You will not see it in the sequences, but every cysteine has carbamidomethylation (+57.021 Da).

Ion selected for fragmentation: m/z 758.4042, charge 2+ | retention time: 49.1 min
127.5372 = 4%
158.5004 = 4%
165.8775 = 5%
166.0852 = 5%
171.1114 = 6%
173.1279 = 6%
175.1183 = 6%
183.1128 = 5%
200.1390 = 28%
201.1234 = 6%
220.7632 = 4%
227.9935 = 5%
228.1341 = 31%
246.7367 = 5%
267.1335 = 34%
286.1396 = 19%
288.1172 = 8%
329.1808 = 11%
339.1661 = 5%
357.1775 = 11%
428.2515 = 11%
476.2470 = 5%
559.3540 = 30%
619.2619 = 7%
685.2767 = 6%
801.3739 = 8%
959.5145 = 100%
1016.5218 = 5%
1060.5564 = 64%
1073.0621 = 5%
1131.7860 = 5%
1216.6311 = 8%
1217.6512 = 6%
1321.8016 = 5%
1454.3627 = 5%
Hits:
#1 ADLGVTPTSDGTIIR	90%
Mods: none; Elemental formula: C64H110N18O24; Calculated mass: 1514.7940 Da; Mass error: -0.1 ppm; Explained intensity: 58%; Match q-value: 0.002; Protein match: Ribosome-recycling factor (frr, A0A9Q3QH15); Stretches of unproven order: A1-L3, P7-D10, G11-I14
Peak assignments: y9 (959.51); y10 (1060.56); y5 (559.35); DLG internal (286.14); b4 (357.18); a4 (329.18); y12 (1216.63); VT internal (201.12); y1 (175.12); LG internal (171.11); VT-CO internal (173.13); b4-H2O (339.17); VT-H2O internal (183.11)

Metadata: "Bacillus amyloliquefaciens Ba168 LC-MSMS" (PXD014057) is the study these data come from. Source organism: Bacillus amyloliquefaciens. Recorded for this sample: strain: Ba168 (CGMCC 6462); material: culture supernatant proteins; medium: inorganic nitrogen medium (glucose, ammonium sulfate); time: 72 h; extract: ammonium sulfate precipitate, tryptic digest. Digestion of the proteins employed trypsin. Run on Q Exactive.